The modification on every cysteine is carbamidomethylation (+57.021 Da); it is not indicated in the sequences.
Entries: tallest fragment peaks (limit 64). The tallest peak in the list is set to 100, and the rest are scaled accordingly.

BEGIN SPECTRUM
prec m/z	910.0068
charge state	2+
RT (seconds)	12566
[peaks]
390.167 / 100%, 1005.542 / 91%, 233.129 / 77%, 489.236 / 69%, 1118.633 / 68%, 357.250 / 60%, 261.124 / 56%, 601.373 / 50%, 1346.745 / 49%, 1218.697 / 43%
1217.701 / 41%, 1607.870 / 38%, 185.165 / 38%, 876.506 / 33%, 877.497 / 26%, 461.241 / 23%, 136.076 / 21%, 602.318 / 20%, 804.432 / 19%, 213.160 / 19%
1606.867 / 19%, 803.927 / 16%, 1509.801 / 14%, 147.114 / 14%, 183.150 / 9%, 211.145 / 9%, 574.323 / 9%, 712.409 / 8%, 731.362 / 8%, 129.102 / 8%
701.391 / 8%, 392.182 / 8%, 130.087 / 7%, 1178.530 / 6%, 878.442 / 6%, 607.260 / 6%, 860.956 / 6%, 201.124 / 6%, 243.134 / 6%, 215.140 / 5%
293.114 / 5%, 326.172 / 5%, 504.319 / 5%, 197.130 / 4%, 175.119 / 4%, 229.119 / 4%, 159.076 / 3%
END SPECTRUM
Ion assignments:
- y1 +K, 147.11
- y3 +PI, 357.25
- y4 +F, 504.32
- y5 +P, 601.37
- y7 +FQ, 876.51
- y8 +E, 1005.54
- y9 +I, 1118.63
- y10 +V, 1217.70
- y11 +E, 1346.75
- y12 +Y, 1509.80
- y13 +P, 1606.87
- y13 2+, 803.93
- b2 +VL, 213.16
- b5 +PYE, 602.32
- b6 +V, 701.39
- y1-H2O, 129.10
- y1-NH3, 130.09
- y6-NH3, 712.41
- a2, 185.17
- a5, 574.32
- internal LP-CO, 183.15
- internal EV-CO, 201.12
- internal LP, 211.15
- internal IE-CO, 215.14
- internal EV, 229.12
- internal PY-CO, 233.13
- internal IE, 243.13
- internal PY, 261.12
- internal YE, 293.11
- internal PYE, 390.17
- internal YEV, 392.18
- internal PYEV, 489.24
- internal PYEVIE, 731.36
- immonium Y, 136.08
- y13 2+ isotope, 804.43
- y10 isotope, 1218.70
Assignment: VLPYEVIEFQPFPIK
Match confidence: very strong, 99%
Modified residues: none; Elemental formula: C91H135N17O22; Matched intensity: 89%; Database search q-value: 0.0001; Neutral mass: 1817.999 Da; Residues the ladder does not order: V1-L2, F9-Q10, P13-I14

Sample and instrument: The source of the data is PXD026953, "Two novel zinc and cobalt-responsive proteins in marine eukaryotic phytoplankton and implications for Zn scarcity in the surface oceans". Enzymatic digestion was performed using trypsin. Spectra from Q Exactive.